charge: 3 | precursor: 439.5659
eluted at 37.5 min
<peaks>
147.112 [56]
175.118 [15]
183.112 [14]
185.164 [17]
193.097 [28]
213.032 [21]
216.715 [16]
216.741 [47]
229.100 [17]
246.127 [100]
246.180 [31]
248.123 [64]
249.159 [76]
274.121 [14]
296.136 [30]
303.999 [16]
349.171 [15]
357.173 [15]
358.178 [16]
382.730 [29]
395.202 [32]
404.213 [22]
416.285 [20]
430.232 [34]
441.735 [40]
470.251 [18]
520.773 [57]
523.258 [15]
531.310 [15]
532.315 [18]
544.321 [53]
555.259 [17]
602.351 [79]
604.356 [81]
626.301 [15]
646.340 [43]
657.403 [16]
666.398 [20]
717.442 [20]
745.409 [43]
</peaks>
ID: YITGHVLEAGEK [99%]
Mods: none
Calculated monoisotopic mass: 1315.6772 Da
Intensity explained: 32%
From protein: Actin binding LIM protein family member 2 (ABLIM2, F1N6Q2)
Residues: 218-229
Neutral mass: 1315.676 Da
Order not shown by the fragments: Y1-I2, L7-E8, A9-E11
Peak labels: y1 147.112; a2 249.159; internal TGH 296.136; internal TGHV 395.202; y4 404.213; y8²⁺ 441.735; y9²⁺ 470.251; y10²⁺ 520.773; y6 646.340; y7 745.409

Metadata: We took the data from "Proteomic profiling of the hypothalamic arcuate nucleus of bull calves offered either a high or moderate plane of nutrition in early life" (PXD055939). Sampled organism(s): Bos taurus. Recorded for this sample: material: hypothalamic arcuate nucleus. For digestion, trypsin was used. The instrument in this experiment was Q Exactive HF; ions were fragmented by HCD.